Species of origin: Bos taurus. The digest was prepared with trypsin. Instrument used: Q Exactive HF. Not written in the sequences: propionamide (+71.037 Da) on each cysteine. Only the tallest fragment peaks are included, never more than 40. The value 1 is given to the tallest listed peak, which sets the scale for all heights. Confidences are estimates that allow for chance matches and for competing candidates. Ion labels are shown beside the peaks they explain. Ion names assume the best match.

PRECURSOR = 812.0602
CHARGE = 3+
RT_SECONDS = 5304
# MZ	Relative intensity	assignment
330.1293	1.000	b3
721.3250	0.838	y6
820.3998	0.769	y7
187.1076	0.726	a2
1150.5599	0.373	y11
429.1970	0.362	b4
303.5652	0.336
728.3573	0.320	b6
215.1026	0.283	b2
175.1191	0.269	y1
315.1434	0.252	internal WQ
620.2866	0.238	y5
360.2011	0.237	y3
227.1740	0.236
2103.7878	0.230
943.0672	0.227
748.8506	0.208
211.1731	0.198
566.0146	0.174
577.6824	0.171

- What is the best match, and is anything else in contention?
  DVDVWLWQLEGSSVVTMEGQR
Certainty: almost certain
Next best: none found

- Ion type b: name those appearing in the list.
  b2, b3, b4 and b6.

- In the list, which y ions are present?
  y1, y3, y5, y6, y7 and y11.

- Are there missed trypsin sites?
  Zero.

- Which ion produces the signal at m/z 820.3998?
  The peak at m/z 820.3998 is assigned to y7, which represents the last 7 residues (VTMEGQR), charge 1+.